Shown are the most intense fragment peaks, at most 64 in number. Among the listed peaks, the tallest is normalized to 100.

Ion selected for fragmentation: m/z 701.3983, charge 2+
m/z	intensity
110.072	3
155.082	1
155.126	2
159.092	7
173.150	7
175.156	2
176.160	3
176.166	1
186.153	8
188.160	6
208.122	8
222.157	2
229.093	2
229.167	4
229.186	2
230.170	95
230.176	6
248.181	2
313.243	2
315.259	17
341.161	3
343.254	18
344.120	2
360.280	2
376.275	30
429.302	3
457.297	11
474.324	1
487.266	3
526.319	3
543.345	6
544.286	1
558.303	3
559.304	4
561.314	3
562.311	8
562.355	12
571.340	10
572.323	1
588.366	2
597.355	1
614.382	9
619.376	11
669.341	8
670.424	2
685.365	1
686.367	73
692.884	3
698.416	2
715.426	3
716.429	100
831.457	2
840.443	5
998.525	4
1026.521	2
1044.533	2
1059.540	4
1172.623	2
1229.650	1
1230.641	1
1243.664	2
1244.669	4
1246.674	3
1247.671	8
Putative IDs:
1) [TMT6plex]-LNNDPGWK[TMT6plex] | near certain
Modified residues: a TMT 6/10/11-plex tag on the N-terminus and a TMT 6/10/11-plex tag on K8 | Chemical formula: C58[13C]8H102N14[15N]2O17 | Share of listed intensity explained: 77% | Organism: Homo sapiens | Residues the ladder does not order: none
Ions assigned:
m/z 155.082: internal PG
m/z 159.092: Imm-W
m/z 229.093: internal NN
m/z 230.170: intact tag
m/z 315.259: a1+
m/z 341.161: internal PGW
m/z 343.254: b1+
m/z 344.120: internal NND
m/z 376.275: y1+
m/z 429.302: a2+
m/z 457.297: b2+
m/z 543.345: a3+
m/z 562.355: y2+
m/z 571.340: b3+
m/z 619.376: y3+
m/z 669.341: b4-NH3+
m/z 686.367: b4+
m/z 692.884: precursor-NH3++
m/z 698.416: y4-H2O+
m/z 716.429: y4+
m/z 831.457: y5+
m/z 840.443: b6+
m/z 998.525: a7+
m/z 1026.521: b7+
m/z 1059.540: y7+

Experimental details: Sample source (organism): Homo sapiens. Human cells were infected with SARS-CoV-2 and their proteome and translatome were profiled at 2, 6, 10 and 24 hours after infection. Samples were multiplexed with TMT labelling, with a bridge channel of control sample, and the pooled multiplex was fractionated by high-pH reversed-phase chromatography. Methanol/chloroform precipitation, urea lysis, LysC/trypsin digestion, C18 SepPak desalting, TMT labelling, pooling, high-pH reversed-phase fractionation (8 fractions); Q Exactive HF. Sample conditions: run type: fraction series; material: cells; fraction: 5. The peptides come from proteins digested with trypsin. Mass spectrometer Q Exactive HF, fragmentation HCD.